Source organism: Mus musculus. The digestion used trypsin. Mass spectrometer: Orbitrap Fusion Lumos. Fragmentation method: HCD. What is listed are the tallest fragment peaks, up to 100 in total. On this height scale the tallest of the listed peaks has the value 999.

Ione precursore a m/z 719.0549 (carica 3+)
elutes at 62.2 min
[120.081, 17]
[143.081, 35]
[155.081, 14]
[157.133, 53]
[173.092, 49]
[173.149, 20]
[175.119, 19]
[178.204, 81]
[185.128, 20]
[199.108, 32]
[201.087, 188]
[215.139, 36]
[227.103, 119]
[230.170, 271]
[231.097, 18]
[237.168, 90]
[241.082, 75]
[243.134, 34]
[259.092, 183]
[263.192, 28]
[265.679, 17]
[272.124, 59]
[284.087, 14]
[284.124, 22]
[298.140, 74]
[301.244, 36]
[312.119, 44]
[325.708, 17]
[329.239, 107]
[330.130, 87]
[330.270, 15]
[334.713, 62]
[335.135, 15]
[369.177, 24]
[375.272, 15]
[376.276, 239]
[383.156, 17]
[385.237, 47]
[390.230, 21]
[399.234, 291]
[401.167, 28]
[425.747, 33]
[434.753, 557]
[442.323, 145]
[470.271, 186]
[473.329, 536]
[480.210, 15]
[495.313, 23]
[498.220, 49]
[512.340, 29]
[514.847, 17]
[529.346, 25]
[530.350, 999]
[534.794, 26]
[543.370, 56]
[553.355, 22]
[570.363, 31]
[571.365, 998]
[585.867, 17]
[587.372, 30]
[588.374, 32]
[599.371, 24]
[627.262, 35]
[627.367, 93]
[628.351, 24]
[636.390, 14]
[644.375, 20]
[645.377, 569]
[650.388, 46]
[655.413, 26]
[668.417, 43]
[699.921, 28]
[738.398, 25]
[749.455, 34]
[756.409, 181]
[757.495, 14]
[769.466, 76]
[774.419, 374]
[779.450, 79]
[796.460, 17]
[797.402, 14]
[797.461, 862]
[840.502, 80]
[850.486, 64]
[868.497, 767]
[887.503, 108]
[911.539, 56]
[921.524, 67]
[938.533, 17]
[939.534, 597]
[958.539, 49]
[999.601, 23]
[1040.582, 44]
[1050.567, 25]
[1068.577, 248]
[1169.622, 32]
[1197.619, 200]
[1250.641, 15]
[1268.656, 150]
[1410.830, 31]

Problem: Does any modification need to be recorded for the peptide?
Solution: Yes. Modification list: a TMT 6/10/11-plex tag on the N-terminus, deamidation on N13 and a TMT 6/10/11-plex tag on K16.

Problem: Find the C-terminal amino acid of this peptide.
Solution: Lysine (K)

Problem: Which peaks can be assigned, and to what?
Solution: [(143.081, "internal AA"), (155.081, "internal GP"), (157.133, "internal AL-28"), (173.092, "internal EA-28"), (185.128, "internal AL"), (199.108, "internal EP-28"), (201.087, "internal EA"), (215.139, "internal LE-28"), (227.103, "internal EP"), (230.170, "intact tag"), (231.097, "internal EE-28"), (237.168, "y2^2"), (241.082, "internal EE-18"), (243.134, "internal LE"), (259.092, "internal EE"), (265.679, "y3^2"), (272.124, "internal EAA"), (298.140, "internal PEA"), (301.244, "a1"), (312.119, "internal AEE-18"), (329.239, "b1"), (330.130, "internal AEE"), (369.177, "internal PEAA"), (376.276, "y1"), (401.167, "internal EAAE"), (442.323, "b2"), (473.329, "y2"), (498.220, "internal PEAAE"), (512.340, "y3-18"), (530.350, "y3"), (543.370, "a3"), (553.355, "b3-18"), (571.365, "b3"), (627.262, "internal PEAAEE"), (627.367, "y4-18"), (628.351, "y4-17"), (645.377, "y4"), (668.417, "b4"), (756.409, "y5-18"), (769.466, "a5"), (774.419, "y5"), (779.450, "b5-18"), (797.461, "b5"), (840.502, "a6"), (850.486, "b6-18"), (868.497, "b6"), (887.503, "y6"), (911.539, "a7"), (921.524, "b7-18"), (939.534, "b7"), (958.539, "y7"), (1040.582, "a8"), (1050.567, "b8-18"), (1068.577, "b8"), (1169.622, "a9"), (1197.619, "b9"), (1250.641, "b10-18"), (1268.656, "b10")]

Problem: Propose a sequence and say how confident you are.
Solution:
1) [TMT6plex]-VLEPEAAEEALEN[Deamidated]GPK[TMT6plex] - 0.99

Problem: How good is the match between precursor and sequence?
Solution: Theory gives m/z 719.0560; the error is then -1.5 ppm.